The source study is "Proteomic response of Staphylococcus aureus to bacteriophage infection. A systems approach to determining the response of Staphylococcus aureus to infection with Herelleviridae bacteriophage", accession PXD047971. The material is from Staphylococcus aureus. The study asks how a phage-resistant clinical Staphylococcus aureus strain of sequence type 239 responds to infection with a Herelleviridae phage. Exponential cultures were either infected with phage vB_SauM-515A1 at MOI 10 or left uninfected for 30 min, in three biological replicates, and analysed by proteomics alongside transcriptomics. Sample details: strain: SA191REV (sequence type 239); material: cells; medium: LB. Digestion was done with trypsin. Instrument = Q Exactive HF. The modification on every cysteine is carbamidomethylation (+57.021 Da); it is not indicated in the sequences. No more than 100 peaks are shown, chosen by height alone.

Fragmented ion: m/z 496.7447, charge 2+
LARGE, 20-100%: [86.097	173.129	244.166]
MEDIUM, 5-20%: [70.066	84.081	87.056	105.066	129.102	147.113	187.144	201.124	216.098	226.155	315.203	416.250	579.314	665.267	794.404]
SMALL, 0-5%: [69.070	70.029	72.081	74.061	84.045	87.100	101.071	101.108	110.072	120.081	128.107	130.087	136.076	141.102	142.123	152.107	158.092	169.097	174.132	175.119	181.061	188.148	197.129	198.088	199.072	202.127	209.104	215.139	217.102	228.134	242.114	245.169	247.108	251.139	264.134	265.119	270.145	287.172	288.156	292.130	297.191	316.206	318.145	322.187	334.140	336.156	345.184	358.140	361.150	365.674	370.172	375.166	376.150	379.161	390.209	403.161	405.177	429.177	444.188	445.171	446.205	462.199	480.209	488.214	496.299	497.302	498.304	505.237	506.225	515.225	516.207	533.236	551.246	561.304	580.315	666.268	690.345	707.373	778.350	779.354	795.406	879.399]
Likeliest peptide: ITLCDNTR
Match probability: 0.99
Other possibilities: -
Modified residues: only the fixed ones
Formula: C39H69N13O15S
Precursor error: -0.8 ppm
Bonds covered: 6 of 7
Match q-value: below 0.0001
From protein: Uncharacterized protein SAV1921 (SAV1921, Q99SW6)
Position in protein: 325-332
Measured neutral mass: 991.475 Da
Ions assigned: 86.097 immonium L/I, 187.144 a2+, 87.056 immonium N, 665.267 y5+, 778.350 y6+, 175.119 y1+, 390.209 y3+, 505.237 y4+, 215.139 b2+, 197.129 b2-H2O+, 87.100 immonium L/I isotope, 879.399 y7+, 74.061 immonium T, 488.214 y4-NH3+, 666.268 y5+ isotope, 779.354 y6+ isotope, 158.092 y1-NH3+, 188.148 a2+ isotope